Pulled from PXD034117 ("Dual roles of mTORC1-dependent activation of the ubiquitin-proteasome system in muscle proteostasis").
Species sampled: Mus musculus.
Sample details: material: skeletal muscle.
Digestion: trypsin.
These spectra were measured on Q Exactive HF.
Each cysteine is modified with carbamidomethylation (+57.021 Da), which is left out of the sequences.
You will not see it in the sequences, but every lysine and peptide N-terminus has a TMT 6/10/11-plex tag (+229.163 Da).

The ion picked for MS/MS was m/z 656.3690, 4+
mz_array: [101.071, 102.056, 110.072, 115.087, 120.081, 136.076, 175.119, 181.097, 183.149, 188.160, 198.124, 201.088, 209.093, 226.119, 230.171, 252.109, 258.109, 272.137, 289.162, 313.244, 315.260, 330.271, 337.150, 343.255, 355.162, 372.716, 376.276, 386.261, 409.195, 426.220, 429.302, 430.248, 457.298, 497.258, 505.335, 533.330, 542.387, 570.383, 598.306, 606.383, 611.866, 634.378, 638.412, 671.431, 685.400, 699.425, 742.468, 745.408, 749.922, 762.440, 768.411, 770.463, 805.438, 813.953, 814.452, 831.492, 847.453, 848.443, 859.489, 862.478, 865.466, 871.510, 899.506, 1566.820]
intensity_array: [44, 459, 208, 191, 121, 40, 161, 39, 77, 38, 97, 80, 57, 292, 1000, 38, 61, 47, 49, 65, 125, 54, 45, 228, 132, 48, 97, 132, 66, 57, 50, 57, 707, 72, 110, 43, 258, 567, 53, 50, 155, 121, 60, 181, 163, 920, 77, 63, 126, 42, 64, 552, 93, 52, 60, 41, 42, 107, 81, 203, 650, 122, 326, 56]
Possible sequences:
* INLEAEPQEFKPIGTAHNR - confident
PTMs: only the fixed ones; Molecular formula: C111[13C]8H190N30[15N]2O34; Calculated monoisotopic mass: 2621.4331 Da; Precursor mass error: +5.2 ppm; Share of listed intensity explained: 88%; Bond coverage: 17 of 18; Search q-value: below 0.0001; Organism: Mus musculus; Order taken from the database: I13-G14
Fragment assignments: 101.071 (imm(Q)), 102.056 (imm(E)), 110.072 (imm(H)), 120.081 (imm(F)), 175.119 (y1), 198.124 (int. PQ-CO), 201.088 (int. EA), 226.119 (int. PQ), 230.171 (cleaved tag), 252.109 (int. HN), 258.109 (int. QE), 272.137 (y2-NH3), 289.162 (y2), 315.260 (a1), 337.150 (int. EPQ-H2O), 343.255 (b1), 355.162 (int. EPQ), 409.195 (y3-NH3), 426.220 (y3), 429.302 (a2), 457.298 (b2), 497.258 (y4), 505.335 (int. FK), 542.387 (a3), 570.383 (b3), 598.306 (y5), 611.866 (y9++), 634.378 (int. EFK), 671.431 (a4), 685.400 (y10++), 699.425 (b4), 742.468 (a5), 749.922 (y11++), 762.440 (int. QEFK), 768.411 (y7), 770.463 (b5), 805.438 (y12-NH3++), 813.953 (y12++), 814.452 (y12++ isotope), 847.453 (y8-H2O), 848.443 (y8-NH3), 859.489 (int. PQEFK), 862.478 (y13++), 865.466 (y8), 871.510 (a6), 899.506 (b6)